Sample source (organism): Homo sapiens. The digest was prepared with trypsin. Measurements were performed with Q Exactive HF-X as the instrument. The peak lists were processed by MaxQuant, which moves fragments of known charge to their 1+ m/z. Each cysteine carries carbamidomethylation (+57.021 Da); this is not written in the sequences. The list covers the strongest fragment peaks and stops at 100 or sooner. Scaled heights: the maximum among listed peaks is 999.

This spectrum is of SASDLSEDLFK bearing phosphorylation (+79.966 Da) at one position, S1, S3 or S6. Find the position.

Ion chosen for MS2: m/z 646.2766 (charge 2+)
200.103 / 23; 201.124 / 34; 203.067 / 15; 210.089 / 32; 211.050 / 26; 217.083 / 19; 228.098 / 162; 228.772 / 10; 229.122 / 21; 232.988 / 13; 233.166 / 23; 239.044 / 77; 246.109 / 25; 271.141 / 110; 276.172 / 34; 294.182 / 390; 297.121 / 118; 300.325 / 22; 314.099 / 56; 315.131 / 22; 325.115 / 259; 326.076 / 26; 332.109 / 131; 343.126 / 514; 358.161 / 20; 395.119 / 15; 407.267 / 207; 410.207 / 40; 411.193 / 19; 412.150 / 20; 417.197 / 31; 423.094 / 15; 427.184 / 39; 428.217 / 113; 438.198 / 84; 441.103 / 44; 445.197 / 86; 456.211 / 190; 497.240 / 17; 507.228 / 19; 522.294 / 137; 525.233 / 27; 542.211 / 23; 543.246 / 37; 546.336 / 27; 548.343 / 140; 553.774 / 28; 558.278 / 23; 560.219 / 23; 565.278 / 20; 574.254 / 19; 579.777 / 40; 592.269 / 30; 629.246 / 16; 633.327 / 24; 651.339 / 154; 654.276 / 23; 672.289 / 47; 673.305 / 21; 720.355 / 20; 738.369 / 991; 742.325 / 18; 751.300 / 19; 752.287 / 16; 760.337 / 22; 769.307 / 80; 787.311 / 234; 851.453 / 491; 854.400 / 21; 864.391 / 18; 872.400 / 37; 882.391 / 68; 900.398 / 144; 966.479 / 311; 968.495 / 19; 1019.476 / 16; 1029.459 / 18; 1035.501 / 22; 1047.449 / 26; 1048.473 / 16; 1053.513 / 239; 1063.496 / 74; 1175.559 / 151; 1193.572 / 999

The modification lies on S1, hence S[+79.9663]ASDLSEDLFK. The assignment to S1 agrees with b2 at 239.044 and y9 at 1053.513, while the assignment to S3 does not. For y6 at 738.369, y7 at 851.453 and y8 at 966.479, S1 gives a match and placement on S6 gives none.

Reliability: 99%
Peak identities:
y6	738.369
b4-H3PO4	343.126
y7	851.453
y2	294.182
y8	966.479
y9	1053.513
b8-H3PO4	787.311
y3	407.267
b5-H3PO4	456.211
b3-H3PO4	228.098
y5	651.339
b9-H3PO4	900.398
y4	522.294
int(SED)	332.109
int(DLSE)	445.197
b2	239.044
int(SED-H2O)	314.099
b7-H3PO4	672.289
b4	441.103
b6-H3PO4	543.246
int(LS)	201.124
y2-H2O	276.172
y10-H2O²⁺	553.774
a2	211.050
b3	326.076
y5-H2O	633.327
y9-H2O	1035.501
y6-H2O	720.355
int(EDL)	358.161
int(SE)	217.083
b4-H2O	423.094
int(SD)	203.067